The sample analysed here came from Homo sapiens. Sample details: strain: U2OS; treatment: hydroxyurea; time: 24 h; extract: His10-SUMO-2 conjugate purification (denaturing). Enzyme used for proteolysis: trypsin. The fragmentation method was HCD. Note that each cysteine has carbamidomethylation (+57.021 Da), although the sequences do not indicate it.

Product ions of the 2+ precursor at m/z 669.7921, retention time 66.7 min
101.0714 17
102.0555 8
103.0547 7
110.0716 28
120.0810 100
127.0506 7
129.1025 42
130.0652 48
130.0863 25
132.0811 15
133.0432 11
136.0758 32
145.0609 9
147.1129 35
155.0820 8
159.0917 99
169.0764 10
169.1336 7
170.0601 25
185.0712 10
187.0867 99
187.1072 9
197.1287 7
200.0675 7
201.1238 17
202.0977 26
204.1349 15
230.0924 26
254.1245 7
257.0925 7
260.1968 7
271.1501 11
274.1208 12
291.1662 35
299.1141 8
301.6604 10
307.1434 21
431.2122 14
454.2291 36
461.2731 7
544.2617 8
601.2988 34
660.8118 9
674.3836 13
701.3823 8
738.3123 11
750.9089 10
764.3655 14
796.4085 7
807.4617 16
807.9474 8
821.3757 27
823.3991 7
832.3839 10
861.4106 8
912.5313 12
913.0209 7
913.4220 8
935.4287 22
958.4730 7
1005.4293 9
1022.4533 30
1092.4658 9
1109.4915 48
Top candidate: (+43.01)-WSSNGYFYSGK, probability 0.99
Mods: carbamylation on the N-terminus
Elemental formula: C62H79N15O19
Precursor error: +1.5 ppm
Intensity explained: 55%
Bonds covered: 10 of 10
Source protein: TP53-binding protein 1 (TP53BP1, Q12888)
Organism: Homo sapiens
Measured neutral mass: 1337.570 Da
Stretches of unproven order: none
Fragment matches:
- imm. F, 120.0810
- imm. W, 159.0917
- y10, 1109.4915
- y1-H2O, 129.1025
- y4, 454.2291
- y3, 291.1662
- y1, 147.1129
- y5, 601.2988
- imm. Y, 136.0758
- y9, 1022.4533
- y7, 821.3757
- a1, 202.0977
- b1, 230.0924
- y1-NH3, 130.0863
- y8, 935.4287
- y2, 204.1349
- y6, 764.3655
- y10-NH3, 1092.4658
- internal-SG, 145.0609
- y2-NH3, 187.1072
- y9-NH3, 1005.4293
- b2-H2O, 299.1141
- internal-SG-H2O, 127.0506